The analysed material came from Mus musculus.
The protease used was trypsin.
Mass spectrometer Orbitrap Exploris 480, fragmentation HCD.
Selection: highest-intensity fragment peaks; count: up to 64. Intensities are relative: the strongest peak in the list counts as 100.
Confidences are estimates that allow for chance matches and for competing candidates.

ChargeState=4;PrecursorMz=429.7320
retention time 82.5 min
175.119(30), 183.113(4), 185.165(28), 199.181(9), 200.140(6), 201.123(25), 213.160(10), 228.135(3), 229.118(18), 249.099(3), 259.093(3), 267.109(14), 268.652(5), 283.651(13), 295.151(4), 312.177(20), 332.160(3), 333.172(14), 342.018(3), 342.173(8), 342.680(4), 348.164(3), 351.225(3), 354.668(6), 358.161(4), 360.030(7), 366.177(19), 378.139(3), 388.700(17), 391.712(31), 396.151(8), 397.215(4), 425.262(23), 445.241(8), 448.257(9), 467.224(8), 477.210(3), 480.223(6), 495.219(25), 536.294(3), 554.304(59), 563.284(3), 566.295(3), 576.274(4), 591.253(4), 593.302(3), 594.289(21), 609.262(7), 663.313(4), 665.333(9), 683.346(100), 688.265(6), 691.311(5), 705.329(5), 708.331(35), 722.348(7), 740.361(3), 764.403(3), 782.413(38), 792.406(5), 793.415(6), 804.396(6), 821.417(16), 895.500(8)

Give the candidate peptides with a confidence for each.
- VEHEVNLLVEEIHR (confidence 99%)

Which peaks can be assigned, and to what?
683.346  y5
554.304  y4
782.413  y6
708.331  b6
391.712  y6^2
175.119  y1
185.165  internal LV-CO
495.219  b4
201.123  a2
425.262  y3
594.289  b5
312.177  y2
366.177  b3
229.118  b2
821.417  b7
267.109  internal EH
333.172  y5-H2O^2
213.160  internal LV
448.257  y7^2
665.333  y5-H2O
895.500  y7
467.224  a4
342.173  y5^2
396.151  internal EHE
354.668  b6^2
200.140  internal NL-CO
793.415  a7
480.223  internal HEVN
804.396  b7-NH3
268.652  y4-H2O^2
691.311  b6-NH3
358.161  internal VEE
295.151  y2-NH3
576.274  b5-H2O
249.099  internal EH-H2O
536.294  y4-H2O
259.093  internal EE
348.164  b3-H2O
378.139  internal EHE-H2O
764.403  y6-H2O
566.295  a5
477.210  b4-H2O
228.135  internal NL

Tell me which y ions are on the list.
y1, y2, y3, y4, y5, y6 and y7.